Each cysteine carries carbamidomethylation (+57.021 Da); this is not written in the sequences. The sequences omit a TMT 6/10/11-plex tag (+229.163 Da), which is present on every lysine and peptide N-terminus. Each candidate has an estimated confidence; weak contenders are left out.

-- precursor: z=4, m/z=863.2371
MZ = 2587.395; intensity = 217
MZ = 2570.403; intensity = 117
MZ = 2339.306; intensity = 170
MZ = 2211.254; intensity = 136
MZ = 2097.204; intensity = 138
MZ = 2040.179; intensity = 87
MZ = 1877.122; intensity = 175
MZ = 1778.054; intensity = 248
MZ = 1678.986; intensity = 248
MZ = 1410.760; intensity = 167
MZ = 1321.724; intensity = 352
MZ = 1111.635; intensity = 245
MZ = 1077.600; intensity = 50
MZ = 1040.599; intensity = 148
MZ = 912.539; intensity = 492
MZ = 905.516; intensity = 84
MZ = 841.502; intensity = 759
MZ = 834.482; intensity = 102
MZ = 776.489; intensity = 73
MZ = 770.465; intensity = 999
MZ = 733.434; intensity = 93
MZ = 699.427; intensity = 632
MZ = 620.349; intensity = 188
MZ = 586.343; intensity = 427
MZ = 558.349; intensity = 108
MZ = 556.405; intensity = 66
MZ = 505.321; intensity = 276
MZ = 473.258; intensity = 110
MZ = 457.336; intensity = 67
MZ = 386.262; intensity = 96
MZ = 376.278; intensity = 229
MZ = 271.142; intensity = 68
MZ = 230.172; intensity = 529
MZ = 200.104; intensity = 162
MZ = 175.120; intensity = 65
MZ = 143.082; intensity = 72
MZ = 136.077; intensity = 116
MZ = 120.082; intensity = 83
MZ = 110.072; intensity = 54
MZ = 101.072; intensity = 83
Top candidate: ENIIAAAQAGANGYVVKPFTAATLDEK, very strong
Error: +0.5 ppm | Matched intensity: 93% | Bond coverage: 22 of 26 | Organism: Cupriavidus necator | Residues the ladder does not order: E1-N2, G10-A11, P18-F19, T20-A21
Marked peaks: 101.07 imm Q, 120.08 imm F, 136.08 imm Y, 143.08 AA internal, 200.10 AQ internal, 230.17 intact tag, 271.14 AAQ internal, 376.28 y1, 457.34 VK internal, 473.26 b2, 505.32 y2, 556.41 VVK internal, 558.35 a3, 586.34 b3, 620.35 y3, 699.43 b4, 733.43 y4, 770.47 b5, 834.48 y5, 841.50 b6, 905.52 y6, 912.54 b7, 1040.60 b8, 1077.60 y8, 1111.64 b9, 1321.72 y10, 1410.76 b13, 1678.99 y11, 1778.05 y12, 1877.12 y13, 2040.18 y14, 2097.20 y15, 2211.25 y16, 2339.31 y18

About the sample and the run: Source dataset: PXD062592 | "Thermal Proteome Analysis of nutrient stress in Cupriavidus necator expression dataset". The sample derives from Cupriavidus necator H16. Enzymatic digestion was performed using trypsin. Instrument: Q Exactive. Multiply charged fragments may be listed at their singly charged m/z, since the data were charge-deconvoluted.